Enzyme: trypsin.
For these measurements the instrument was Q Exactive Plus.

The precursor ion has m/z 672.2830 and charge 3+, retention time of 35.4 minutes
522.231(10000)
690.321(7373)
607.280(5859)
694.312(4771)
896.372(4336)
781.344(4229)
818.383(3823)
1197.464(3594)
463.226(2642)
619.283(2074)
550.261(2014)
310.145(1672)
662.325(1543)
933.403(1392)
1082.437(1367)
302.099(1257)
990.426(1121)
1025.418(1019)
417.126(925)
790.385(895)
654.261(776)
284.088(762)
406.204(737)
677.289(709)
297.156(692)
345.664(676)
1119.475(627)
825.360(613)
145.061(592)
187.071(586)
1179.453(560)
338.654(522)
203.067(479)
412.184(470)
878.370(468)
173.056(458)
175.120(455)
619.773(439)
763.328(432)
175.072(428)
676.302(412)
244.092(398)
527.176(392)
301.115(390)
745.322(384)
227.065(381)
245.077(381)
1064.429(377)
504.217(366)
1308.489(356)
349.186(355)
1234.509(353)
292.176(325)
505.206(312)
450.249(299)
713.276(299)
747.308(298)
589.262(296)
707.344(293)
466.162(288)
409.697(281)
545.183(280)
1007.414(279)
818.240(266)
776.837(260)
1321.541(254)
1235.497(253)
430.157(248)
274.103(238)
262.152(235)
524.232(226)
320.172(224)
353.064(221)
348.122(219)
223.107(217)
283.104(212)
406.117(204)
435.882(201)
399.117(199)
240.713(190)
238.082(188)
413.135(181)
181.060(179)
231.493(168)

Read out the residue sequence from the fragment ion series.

The precursor is at m/z 672.2830, its charge is 3+, and its neutral mass is 2013.827 Da.

Reading from the C-terminal end, the y series starts at water plus a proton (19.018):
y1 175.120: +156.102 = R
y2 262.152: +87.032 = S
y3 349.186: +87.034 = S
y4 406.204: +57.018 = G
y5 463.226: +57.022 = G
y6 550.261: +87.035 = S
y7 607.280: +57.019 = G
y8 694.312: +87.032 = S
y9 781.344: +87.032 = S
y10 896.372: +115.028 = D
y11 1025.418: +129.046 = E
y12 1082.437: +57.019 = G
y13 1197.464: +115.027 = perhaps D
Spacing between the final y ion and MH+: 817.37 = an open gap

b ladder as read from the N-terminus, with a proton (1.007) as the base:
b2 320.172: +319.165 = a gap (could be R + Y, in either order)
b4 522.231: +202.059 = a gap (could be A + M, or C + V, or D + S, in either order)
b5 619.283: +97.052 = P
b6 690.321: +71.038 = A
b7 818.383: +128.062 = Q
b8 933.403: +115.020 = perhaps D
b9 990.426: +57.023 = G
b10 1119.475: +129.049 = E
b11 1234.509: +115.034 = D
b12 1321.541: +87.032 = S

That gives (319.165 Da)(202.059 Da)PAQ(115.020 Da)GEDSSGSGGSSR; these steps do not settle the rest.

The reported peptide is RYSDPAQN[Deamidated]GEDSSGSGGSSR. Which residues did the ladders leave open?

319.165: RY, 319.164 by calculation
202.059: SD, 202.059 by calculation
115.020: N[Deamidated], 115.027 by calculation
Total: 2013.826 Da calculated, 2013.827 Da from the precursor.

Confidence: high, 99%
Peak assignments:
- int(SG), 145.061
- int(N[Deamidated]G), 173.056
- int(SS), 175.072
- y1, 175.120
- int(GE), 187.071
- int(SD), 203.067
- int(ED-18), 227.065
- int(QN[Deamidated]), 244.092
- int(ED), 245.077
- y2, 262.152
- int(N[Deamidated]GE-18), 284.088
- a2, 292.176
- int(PAQ), 297.156
- int(QN[Deamidated]G), 301.115
- int(N[Deamidated]GE), 302.099
- b5(2+), 310.145
- b2, 320.172
- y8-18(2+), 338.654
- b6(2+), 345.664
- y3, 349.186
- y4, 406.204
- b7(2+), 409.697
- int(DPAQ), 412.184
- int(N[Deamidated]GED), 417.126
- int(QN[Deamidated]GE), 430.157
- y5, 463.226
- b4-18, 504.217
- b4-17, 505.206
- b4, 522.231
- y6, 550.261
- y7-18, 589.262
- y7, 607.280
- b5, 619.283
- y14-18(2+), 654.261
- a6, 662.325
- y8-18, 676.302
- y8-17, 677.289
- b6, 690.321
- y8, 694.312
- y16(2+), 747.308
- y9-18, 763.328
- y9, 781.344
- a7, 790.385
- b7, 818.383
- y10-18, 878.370
- y10, 896.372
- b8, 933.403
- b9, 990.426
- y11-18, 1007.414
- y11, 1025.418
- y12-18, 1064.429
- y12, 1082.437
- b10, 1119.475
- y13-18, 1179.453
- y13, 1197.464
- b11, 1234.509
- y14-17, 1308.489
- b12, 1321.541